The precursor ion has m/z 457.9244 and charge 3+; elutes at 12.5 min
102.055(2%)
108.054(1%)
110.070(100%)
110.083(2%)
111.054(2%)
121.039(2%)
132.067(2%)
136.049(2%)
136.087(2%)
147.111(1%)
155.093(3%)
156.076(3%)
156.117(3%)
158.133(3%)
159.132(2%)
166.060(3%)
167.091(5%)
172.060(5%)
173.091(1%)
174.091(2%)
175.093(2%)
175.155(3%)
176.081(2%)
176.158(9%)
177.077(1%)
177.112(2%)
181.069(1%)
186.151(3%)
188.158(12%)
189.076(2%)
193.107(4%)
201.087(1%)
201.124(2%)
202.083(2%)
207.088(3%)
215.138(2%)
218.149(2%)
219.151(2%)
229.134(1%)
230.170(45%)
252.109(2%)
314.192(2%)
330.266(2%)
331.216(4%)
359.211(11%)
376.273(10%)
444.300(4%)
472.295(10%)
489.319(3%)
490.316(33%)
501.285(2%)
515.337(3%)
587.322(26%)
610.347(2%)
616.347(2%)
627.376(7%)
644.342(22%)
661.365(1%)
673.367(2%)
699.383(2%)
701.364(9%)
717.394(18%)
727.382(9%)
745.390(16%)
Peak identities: 376.273 = y1 +K(tmt), 490.316 = y2 +N, 627.376 = y3 +H, 314.192 = y3++, 359.211 = b1 +(tmt)-E, 472.295 = b2 +L, 587.322 = b3 +D, 644.342 = b4 +G, 745.390 = b5 +T, 610.347 = y3-NH3, 727.382 = b5-H2O, 331.216 = a1, 444.300 = a2, 616.347 = a4, 717.394 = a5, 252.109 = internal-HN, 102.055 = imm. E, 110.070 = imm. H, 230.170 = tag ion
Peptide: (tmt)-ELDGTHNK(tmt)
Posterior probability: 0.99
Modified residues: a TMT 6/10/11-plex tag on the N-terminus and a TMT 6/10/11-plex tag on K8
Monoisotopic mass: 1370.7560 Da
Intensity explained: 72%
Order not shown by the fragments: none

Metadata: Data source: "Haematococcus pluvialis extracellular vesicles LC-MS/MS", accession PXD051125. Experimental condition: organism: Haematococcus pluvialis; material: extracellular vesicles from culture medium; treatment: high light (350 µmol/m2/s) and sodium acetate (45 mM) stress; extract: exosome protein extraction kit, tryptic peptides; method: TMT labelling, HPLC fractionation, LC-MS/MS. The protease here was trypsin.